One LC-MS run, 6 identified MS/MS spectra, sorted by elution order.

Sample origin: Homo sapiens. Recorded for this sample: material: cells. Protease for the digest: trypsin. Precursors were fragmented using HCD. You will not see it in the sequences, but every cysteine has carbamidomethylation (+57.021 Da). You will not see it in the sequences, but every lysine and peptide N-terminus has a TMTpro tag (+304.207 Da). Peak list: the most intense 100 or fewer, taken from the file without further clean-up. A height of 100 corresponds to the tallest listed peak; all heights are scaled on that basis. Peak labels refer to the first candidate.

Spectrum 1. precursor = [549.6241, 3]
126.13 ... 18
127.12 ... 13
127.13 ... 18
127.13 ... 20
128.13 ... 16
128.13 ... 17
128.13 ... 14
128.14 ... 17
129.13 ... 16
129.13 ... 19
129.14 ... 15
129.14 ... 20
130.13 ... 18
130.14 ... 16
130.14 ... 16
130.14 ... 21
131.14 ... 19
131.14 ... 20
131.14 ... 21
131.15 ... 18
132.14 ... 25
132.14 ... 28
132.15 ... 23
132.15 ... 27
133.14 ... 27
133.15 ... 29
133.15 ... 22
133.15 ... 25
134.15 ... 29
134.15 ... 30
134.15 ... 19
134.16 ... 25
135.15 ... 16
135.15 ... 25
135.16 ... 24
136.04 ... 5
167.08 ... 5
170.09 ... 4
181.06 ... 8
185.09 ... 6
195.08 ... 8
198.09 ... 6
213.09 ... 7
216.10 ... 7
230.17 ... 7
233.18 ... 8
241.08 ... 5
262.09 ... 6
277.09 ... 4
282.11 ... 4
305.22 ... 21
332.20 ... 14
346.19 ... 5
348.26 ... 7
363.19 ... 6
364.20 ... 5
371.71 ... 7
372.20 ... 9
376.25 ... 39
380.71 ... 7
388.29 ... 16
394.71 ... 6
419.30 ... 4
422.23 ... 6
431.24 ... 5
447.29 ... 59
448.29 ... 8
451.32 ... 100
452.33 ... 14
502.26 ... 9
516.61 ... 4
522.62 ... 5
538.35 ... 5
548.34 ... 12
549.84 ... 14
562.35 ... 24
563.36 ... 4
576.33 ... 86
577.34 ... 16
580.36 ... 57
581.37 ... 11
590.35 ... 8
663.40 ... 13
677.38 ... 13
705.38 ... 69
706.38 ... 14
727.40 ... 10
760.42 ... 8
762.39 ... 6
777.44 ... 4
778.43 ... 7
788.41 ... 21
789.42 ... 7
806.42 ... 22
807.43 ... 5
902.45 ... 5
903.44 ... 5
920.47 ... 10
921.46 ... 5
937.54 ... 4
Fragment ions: 451.32 [y1 +K], 580.36 [y2 +E], 727.40 [y3 +M[+15.9949]], 364.20 [y3^2+], 376.25 [b1 +A], 447.29 [b2 +A], 576.33 [b3 +E], 705.38 [b4 +E], 806.42 [b5 +T], 920.47 [b6 +N], 562.35 [y2-18], 663.40 [y3-64], 332.20 [y3-64^2+], 777.44 [y4-64], 788.41 [b5-18], 902.45 [b6-18], 903.44 [b6-17], 348.26 [a1], 419.30 [a2], 677.38 [a4], 778.43 [a5], 198.09 [int(TN-18)], 216.10 [int(TN)], 262.09 [int(NM[+15.9949])], 277.09 [int(M[+15.9949]E)], 305.22 [whole tag], 126.13 [reporter], 127.12 [reporter], 127.13 [reporter], 127.13 [reporter], 128.13 [reporter], 128.13 [reporter], 128.13 [reporter], 128.14 [reporter], 129.13 [reporter], 129.13 [reporter], 129.14 [reporter], 129.14 [reporter], 130.13 [reporter], 130.14 [reporter], 130.14 [reporter], 130.14 [reporter], 131.14 [reporter], 131.14 [reporter], 131.14 [reporter], 131.15 [reporter], 132.14 [reporter], 132.14 [reporter], 132.15 [reporter], 132.15 [reporter], 133.14 [reporter], 133.15 [reporter], 133.15 [reporter], 133.15 [reporter], 134.15 [reporter], 134.15 [reporter], 134.15 [reporter], 134.16 [reporter], 135.15 [reporter], 135.15 [reporter], 135.16 [reporter], 448.29 [b2 isotope], 452.33 [y1 isotope], 563.36 [y2-18 isotope], 577.34 [b3 isotope], 581.37 [y2 isotope], 706.38 [b4 isotope], 789.42 [b5-18 isotope], 807.43 [b5 isotope], 921.46 [b6 isotope]
Assignment: AAEETNM[+15.9949]EK
How sure: 99%
Calculated monoisotopic mass: 1645.8478 Da | Mass error: +1.6 ppm | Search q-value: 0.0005 | Protein's organism: Homo sapiens | Measured neutral mass: 1645.850 Da | Order not shown by the fragments: none

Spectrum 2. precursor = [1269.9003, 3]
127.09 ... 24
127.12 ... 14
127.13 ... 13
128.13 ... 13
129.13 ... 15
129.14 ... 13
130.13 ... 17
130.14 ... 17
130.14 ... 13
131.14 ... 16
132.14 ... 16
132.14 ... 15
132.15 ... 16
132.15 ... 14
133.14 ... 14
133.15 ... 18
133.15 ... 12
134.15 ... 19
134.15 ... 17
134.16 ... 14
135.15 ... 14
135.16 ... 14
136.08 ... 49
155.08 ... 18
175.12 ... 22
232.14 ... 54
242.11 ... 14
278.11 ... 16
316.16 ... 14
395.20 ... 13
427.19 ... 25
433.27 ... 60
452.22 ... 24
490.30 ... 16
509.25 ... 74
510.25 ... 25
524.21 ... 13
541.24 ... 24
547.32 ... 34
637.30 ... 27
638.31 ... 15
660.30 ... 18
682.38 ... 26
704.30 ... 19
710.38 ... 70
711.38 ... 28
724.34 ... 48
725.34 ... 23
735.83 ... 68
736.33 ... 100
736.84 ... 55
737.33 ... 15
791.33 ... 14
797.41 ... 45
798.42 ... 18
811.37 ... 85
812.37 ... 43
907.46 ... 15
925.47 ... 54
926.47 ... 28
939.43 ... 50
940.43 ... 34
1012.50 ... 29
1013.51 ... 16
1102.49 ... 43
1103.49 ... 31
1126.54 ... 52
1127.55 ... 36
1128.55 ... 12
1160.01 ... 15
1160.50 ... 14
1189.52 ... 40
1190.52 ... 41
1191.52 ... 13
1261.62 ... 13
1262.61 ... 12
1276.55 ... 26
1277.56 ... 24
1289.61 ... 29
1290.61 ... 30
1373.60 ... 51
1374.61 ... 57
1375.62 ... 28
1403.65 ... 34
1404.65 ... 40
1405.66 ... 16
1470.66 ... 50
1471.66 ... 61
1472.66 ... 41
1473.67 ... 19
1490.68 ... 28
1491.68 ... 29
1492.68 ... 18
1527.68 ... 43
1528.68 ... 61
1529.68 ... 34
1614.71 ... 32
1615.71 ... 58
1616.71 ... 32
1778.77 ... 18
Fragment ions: 175.12 [y1 +R], 232.14 [y2 +G], 395.20 [y3 +Y], 452.22 [y4 +G], 509.25 [y5 +G], 637.30 [y6 +Q], 724.34 [y7 +S], 811.37 [y8 +S], 939.43 [y9 +Q], 1102.49 [y10 +Y], 1189.52 [y11 +S], 1276.55 [y12 +S], 1373.60 [y13 +P], 1470.66 [y14 +P], 735.83 [y14^2+], 1527.68 [y15 +G], 1614.71 [y16 +S], 433.27 [b1 +Q], 490.30 [b2 +G], 547.32 [b3 +G], 710.38 [b4 +Y], 797.41 [b5 +S], 925.47 [b6 +Q], 1012.50 [b7 +S], 1126.54 [b8 +N], 1289.61 [b9 +Y], 1403.65 [b10 +N], 1490.68 [b11 +S], 907.46 [b6-18], 682.38 [a4], 127.09 [int(PG-28)], 155.08 [int(PG)], 242.11 [int(SPG)], 278.11 [int(NY)], 427.19 [int(PGSGQ)], 541.24 [int(PGSGQN)], 660.30 [int(PPSSYQ)], 136.08 [imm Y], 127.12 [reporter], 127.13 [reporter], 128.13 [reporter], 129.13 [reporter], 129.14 [reporter], 130.13 [reporter], 130.14 [reporter], 130.14 [reporter], 131.14 [reporter], 132.14 [reporter], 132.14 [reporter], 132.15 [reporter], 132.15 [reporter], 133.14 [reporter], 133.15 [reporter], 133.15 [reporter], 134.15 [reporter], 134.15 [reporter], 134.16 [reporter], 135.15 [reporter], 135.16 [reporter], 510.25 [y5 isotope], 638.31 [y6 isotope], 711.38 [b4 isotope], 725.34 [y7 isotope], 736.33 [y14^2+ isotope], 736.84 [y14^2+ 2nd isotope], 737.33 [y14^2+ 3rd isotope], 798.42 [b5 isotope], 812.37 [y8 isotope], 926.47 [b6 isotope], 940.43 [y9 isotope], 1013.51 [b7 isotope], 1103.49 [y10 isotope], 1127.55 [b8 isotope], 1128.55 [b8 2nd isotope], 1190.52 [y11 isotope], 1191.52 [y11 2nd isotope], 1277.56 [y12 isotope], 1290.61 [b9 isotope], 1374.61 [y13 isotope], 1375.62 [y13 2nd isotope], 1404.65 [b10 isotope], 1405.66 [b10 2nd isotope], 1471.66 [y14 isotope], 1472.66 [y14 2nd isotope], 1473.67 [y14 3rd isotope], 1491.68 [b11 isotope], 1492.68 [b11 2nd isotope], 1528.68 [y15 isotope], 1529.68 [y15 2nd isotope], 1615.71 [y16 isotope], 1616.71 [y16 2nd isotope]
Assignment: QGGYSQSNYNSPGSGQNYSGPPSSYQSSQGGYGR
How sure: 99%
Calculated monoisotopic mass: 3806.6754 Da | Mass error: +1.0 ppm | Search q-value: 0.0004 | Protein's organism: Homo sapiens | Measured neutral mass: 3806.679 Da | Order not shown by the fragments: P12-Y18

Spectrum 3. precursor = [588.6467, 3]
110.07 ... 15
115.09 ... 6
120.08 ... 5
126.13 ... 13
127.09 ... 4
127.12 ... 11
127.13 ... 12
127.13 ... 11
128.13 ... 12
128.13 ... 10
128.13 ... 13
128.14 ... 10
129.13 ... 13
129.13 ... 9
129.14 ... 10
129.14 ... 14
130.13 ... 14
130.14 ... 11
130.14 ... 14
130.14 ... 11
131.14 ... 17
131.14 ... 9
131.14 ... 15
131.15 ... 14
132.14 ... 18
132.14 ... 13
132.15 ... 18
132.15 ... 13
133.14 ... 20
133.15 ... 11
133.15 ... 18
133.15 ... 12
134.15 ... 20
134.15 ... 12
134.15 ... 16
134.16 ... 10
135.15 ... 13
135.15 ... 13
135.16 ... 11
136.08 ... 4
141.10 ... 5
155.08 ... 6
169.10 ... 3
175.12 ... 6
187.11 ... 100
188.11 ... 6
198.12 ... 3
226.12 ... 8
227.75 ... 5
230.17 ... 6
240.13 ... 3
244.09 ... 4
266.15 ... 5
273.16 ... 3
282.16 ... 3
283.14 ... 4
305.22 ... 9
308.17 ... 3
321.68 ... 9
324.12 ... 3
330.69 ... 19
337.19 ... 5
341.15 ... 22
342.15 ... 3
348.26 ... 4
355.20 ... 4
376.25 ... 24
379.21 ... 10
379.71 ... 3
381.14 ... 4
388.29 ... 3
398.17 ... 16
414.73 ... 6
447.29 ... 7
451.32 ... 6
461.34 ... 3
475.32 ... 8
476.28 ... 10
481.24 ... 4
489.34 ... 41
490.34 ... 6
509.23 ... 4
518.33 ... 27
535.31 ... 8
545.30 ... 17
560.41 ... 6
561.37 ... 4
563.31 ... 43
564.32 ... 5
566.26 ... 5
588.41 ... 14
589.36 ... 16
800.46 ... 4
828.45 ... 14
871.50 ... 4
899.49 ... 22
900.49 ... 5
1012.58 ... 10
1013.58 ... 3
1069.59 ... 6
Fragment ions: 187.11 [y2 +PA], 355.20 [y4 +PA], 476.28 [b2 +GN], 563.31 [b3 +S], 828.45 [b6 +PPA], 899.49 [b7 +A], 1012.58 [b8 +L], 1069.59 [b9 +G], 169.10 [y2-18], 240.13 [y3-18], 337.19 [y4-18], 545.30 [b3-18], 535.31 [a3], 800.46 [a6], 871.50 [a7], 266.15 [int(PPA)], 283.14 [int(GPQ)], 341.15 [int(PQD)], 398.17 [int(GPQD)], 509.23 [int(PQDPA)], 305.22 [whole tag], 126.13 [reporter], 127.12 [reporter], 127.13 [reporter], 127.13 [reporter], 128.13 [reporter], 128.13 [reporter], 128.13 [reporter], 128.14 [reporter], 129.13 [reporter], 129.13 [reporter], 129.14 [reporter], 129.14 [reporter], 130.13 [reporter], 130.14 [reporter], 130.14 [reporter], 130.14 [reporter], 131.14 [reporter], 131.14 [reporter], 131.14 [reporter], 131.15 [reporter], 132.14 [reporter], 132.14 [reporter], 132.15 [reporter], 132.15 [reporter], 133.14 [reporter], 133.15 [reporter], 133.15 [reporter], 133.15 [reporter], 134.15 [reporter], 134.15 [reporter], 134.15 [reporter], 134.16 [reporter], 135.15 [reporter], 135.15 [reporter], 135.16 [reporter], 188.11 [y2 isotope], 342.15 [int(PQD) isotope], 564.32 [b3 isotope], 900.49 [b7 isotope], 1013.58 [b8 isotope]
Assignment: GNSPPAALGPQDPAPA
How sure: 99%
Calculated monoisotopic mass: 1762.9175 Da | Mass error: +0.5 ppm | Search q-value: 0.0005 | Protein's organism: Homo sapiens | Measured neutral mass: 1762.918 Da | Order not shown by the fragments: G1-N2, P4-A6, P10-D12, P13-A14, P15-A16

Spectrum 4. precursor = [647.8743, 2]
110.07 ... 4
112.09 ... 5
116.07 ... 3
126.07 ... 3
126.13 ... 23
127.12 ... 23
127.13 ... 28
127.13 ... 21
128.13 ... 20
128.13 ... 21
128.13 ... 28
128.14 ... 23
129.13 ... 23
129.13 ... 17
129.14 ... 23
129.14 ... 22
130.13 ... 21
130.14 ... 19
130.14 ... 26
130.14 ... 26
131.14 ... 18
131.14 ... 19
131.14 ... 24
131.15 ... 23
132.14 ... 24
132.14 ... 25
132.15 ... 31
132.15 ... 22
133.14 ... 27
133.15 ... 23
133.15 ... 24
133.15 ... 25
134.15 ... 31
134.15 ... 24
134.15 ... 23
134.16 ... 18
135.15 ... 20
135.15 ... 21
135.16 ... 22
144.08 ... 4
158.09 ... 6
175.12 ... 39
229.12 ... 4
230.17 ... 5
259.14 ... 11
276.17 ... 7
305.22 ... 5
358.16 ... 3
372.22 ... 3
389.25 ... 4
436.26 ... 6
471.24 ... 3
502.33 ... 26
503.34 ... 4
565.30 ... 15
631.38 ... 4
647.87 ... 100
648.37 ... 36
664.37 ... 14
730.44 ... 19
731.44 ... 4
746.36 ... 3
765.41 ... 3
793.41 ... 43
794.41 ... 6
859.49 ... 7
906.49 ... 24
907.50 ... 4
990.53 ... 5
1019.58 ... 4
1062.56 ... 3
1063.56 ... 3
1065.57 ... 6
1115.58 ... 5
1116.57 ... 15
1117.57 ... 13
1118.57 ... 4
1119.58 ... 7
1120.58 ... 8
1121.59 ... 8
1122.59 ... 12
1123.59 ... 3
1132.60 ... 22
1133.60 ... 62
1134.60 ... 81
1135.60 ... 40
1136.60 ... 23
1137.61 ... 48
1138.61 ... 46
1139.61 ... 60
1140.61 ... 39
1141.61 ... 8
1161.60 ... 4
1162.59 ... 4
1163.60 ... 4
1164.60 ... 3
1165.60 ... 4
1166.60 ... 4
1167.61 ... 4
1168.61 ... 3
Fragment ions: 175.12 [y1 +R], 276.17 [y2 +T], 389.25 [y3 +I], 502.33 [y4 +L], 631.38 [y5 +E], 730.44 [y6 +V], 859.49 [y7 +E], 436.26 [b1 +M], 565.30 [b2 +E], 664.37 [b3 +V], 793.41 [b4 +E], 906.49 [b5 +L], 1019.58 [b6 +I], 158.09 [y1-17], 259.14 [y2-17], 372.22 [y3-17], 765.41 [a4], 647.87 [precursor^2+], 358.16 [int(EVE)], 471.24 [int(EVEL)], 112.09 [imm R-17], 305.22 [whole tag], 126.13 [reporter], 127.12 [reporter], 127.13 [reporter], 127.13 [reporter], 128.13 [reporter], 128.13 [reporter], 128.13 [reporter], 128.14 [reporter], 129.13 [reporter], 129.13 [reporter], 129.14 [reporter], 129.14 [reporter], 130.13 [reporter], 130.14 [reporter], 130.14 [reporter], 130.14 [reporter], 131.14 [reporter], 131.14 [reporter], 131.14 [reporter], 131.15 [reporter], 132.14 [reporter], 132.14 [reporter], 132.15 [reporter], 132.15 [reporter], 133.14 [reporter], 133.15 [reporter], 133.15 [reporter], 133.15 [reporter], 134.15 [reporter], 134.15 [reporter], 134.15 [reporter], 134.16 [reporter], 135.15 [reporter], 135.15 [reporter], 135.16 [reporter], 503.34 [y4 isotope], 648.37 [precursor^2+ isotope], 731.44 [y6 isotope], 794.41 [b4 isotope], 907.50 [b5 isotope]
Assignment: MEVELITR
How sure: 99%
Calculated monoisotopic mass: 1293.7287 Da | Mass error: +4.1 ppm | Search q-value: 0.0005 | Protein's organism: Homo sapiens | Measured neutral mass: 1293.734 Da | Order not shown by the fragments: none

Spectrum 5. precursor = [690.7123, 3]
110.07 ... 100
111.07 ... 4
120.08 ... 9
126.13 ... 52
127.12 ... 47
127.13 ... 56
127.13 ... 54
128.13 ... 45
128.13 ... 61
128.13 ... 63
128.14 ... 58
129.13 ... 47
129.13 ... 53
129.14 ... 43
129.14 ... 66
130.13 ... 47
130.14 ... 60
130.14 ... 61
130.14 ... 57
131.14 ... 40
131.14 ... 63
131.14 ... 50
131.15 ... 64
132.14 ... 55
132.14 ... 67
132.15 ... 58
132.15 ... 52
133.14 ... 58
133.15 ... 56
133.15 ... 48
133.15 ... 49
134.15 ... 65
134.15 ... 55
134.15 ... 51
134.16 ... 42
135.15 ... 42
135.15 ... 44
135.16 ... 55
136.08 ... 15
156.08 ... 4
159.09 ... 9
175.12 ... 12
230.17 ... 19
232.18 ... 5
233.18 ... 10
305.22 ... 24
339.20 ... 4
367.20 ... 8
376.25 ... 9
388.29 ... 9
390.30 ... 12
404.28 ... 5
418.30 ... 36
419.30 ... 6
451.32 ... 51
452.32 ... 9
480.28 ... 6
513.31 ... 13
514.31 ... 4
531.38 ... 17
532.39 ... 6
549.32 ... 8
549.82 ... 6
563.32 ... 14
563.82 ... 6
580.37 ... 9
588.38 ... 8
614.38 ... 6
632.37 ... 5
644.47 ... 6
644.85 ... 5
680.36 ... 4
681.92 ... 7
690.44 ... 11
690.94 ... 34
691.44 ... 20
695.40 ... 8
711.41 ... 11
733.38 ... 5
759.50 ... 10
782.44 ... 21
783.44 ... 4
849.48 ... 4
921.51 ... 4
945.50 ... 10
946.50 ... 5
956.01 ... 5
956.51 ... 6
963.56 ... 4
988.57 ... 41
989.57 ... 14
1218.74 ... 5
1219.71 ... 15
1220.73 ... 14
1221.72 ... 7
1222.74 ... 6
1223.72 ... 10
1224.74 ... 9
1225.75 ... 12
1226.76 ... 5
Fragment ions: 451.32 [y1 +K], 580.37 [y2 +E], 711.41 [y3 +M], 782.44 [y4 +A], 945.50 [y5 +Y], 418.30 [b1 +I], 531.38 [b2 +L], 644.47 [b3 +L], 759.50 [b4 +D], 988.57 [b6 +ND], 563.32 [b7^2+ +H], 644.85 [b8^2+ +Y], 680.36 [b9^2+ +A], 390.30 [a1], 110.07 [imm H], 136.08 [imm Y], 305.22 [whole tag], 126.13 [reporter], 127.12 [reporter], 127.13 [reporter], 127.13 [reporter], 128.13 [reporter], 128.13 [reporter], 128.13 [reporter], 128.14 [reporter], 129.13 [reporter], 129.13 [reporter], 129.14 [reporter], 129.14 [reporter], 130.13 [reporter], 130.14 [reporter], 130.14 [reporter], 130.14 [reporter], 131.14 [reporter], 131.14 [reporter], 131.14 [reporter], 131.15 [reporter], 132.14 [reporter], 132.14 [reporter], 132.15 [reporter], 132.15 [reporter], 133.14 [reporter], 133.15 [reporter], 133.15 [reporter], 133.15 [reporter], 134.15 [reporter], 134.15 [reporter], 134.15 [reporter], 134.16 [reporter], 135.15 [reporter], 135.15 [reporter], 135.16 [reporter], 111.07 [imm H isotope], 419.30 [b1 isotope], 452.32 [y1 isotope], 532.39 [b2 isotope], 563.82 [b7^2+ isotope], 783.44 [y4 isotope], 946.50 [y5 isotope], 989.57 [b6 isotope]
Assignment: ILLDNDHYAMEK
How sure: 99%
Calculated monoisotopic mass: 2069.1113 Da | Mass error: +1.8 ppm | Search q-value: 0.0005 | Protein's organism: Homo sapiens | Measured neutral mass: 2069.115 Da | Order not shown by the fragments: N5-D6

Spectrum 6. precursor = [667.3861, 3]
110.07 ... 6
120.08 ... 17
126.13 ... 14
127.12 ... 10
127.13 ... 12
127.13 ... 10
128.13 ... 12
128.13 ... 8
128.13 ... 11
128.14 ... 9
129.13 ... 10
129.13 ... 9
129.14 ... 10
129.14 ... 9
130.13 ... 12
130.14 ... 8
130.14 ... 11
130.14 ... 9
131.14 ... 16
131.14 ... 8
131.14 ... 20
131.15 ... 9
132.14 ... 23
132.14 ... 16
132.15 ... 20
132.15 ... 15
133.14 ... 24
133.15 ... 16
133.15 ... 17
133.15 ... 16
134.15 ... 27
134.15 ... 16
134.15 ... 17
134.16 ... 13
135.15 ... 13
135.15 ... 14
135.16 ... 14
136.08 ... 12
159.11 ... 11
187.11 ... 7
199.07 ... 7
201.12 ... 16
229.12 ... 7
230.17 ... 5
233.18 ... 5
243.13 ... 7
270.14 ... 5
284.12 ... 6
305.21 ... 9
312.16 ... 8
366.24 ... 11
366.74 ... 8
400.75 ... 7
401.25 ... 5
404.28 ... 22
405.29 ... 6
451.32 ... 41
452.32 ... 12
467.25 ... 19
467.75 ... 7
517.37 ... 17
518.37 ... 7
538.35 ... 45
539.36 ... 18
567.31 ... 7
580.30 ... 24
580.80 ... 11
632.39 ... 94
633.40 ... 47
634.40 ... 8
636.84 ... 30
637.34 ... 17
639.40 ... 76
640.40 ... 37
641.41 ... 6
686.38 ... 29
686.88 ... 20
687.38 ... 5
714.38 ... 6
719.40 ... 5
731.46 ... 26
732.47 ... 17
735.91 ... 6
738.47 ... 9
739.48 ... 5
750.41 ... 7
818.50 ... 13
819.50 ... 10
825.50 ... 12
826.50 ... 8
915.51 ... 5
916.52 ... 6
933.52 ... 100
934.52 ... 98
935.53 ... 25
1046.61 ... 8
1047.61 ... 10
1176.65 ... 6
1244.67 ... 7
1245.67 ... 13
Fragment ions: 451.32 [y1 +K], 538.35 [y2 +S], 639.40 [y3 +T], 738.47 [y4 +V], 825.50 [y5 +S], 404.28 [b1 +V], 517.37 [b2 +L], 632.39 [b3 +D], 731.46 [b4 +V], 818.50 [b5 +S], 933.52 [b6 +D], 1046.61 [b7 +L], 915.51 [b6-18], 1244.67 [b9-18], 159.11 [int(VS-28)], 187.11 [int(VS)], 201.12 [int(VT)], 229.12 [int(LD)], 243.13 [int(LE)], 305.21 [whole tag], 126.13 [reporter], 127.12 [reporter], 127.13 [reporter], 127.13 [reporter], 128.13 [reporter], 128.13 [reporter], 128.13 [reporter], 128.14 [reporter], 129.13 [reporter], 129.13 [reporter], 129.14 [reporter], 129.14 [reporter], 130.13 [reporter], 130.14 [reporter], 130.14 [reporter], 130.14 [reporter], 131.14 [reporter], 131.14 [reporter], 131.14 [reporter], 131.15 [reporter], 132.14 [reporter], 132.14 [reporter], 132.15 [reporter], 132.15 [reporter], 133.14 [reporter], 133.15 [reporter], 133.15 [reporter], 133.15 [reporter], 134.15 [reporter], 134.15 [reporter], 134.15 [reporter], 134.16 [reporter], 135.15 [reporter], 135.15 [reporter], 135.16 [reporter], 405.29 [b1 isotope], 452.32 [y1 isotope], 518.37 [b2 isotope], 539.36 [y2 isotope], 633.40 [b3 isotope], 634.40 [b3 2nd isotope], 640.40 [y3 isotope], 641.41 [y3 2nd isotope], 732.47 [b4 isotope], 819.50 [b5 isotope], 826.50 [y5 isotope], 934.52 [b6 isotope], 935.53 [b6 2nd isotope], 1047.61 [b7 isotope]
Assignment: VLDVSDLESVTSK
How sure: 99%
Calculated monoisotopic mass: 1999.1334 Da | Mass error: +1.5 ppm | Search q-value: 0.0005 | Protein's organism: Homo sapiens | Measured neutral mass: 1999.136 Da | Order not shown by the fragments: none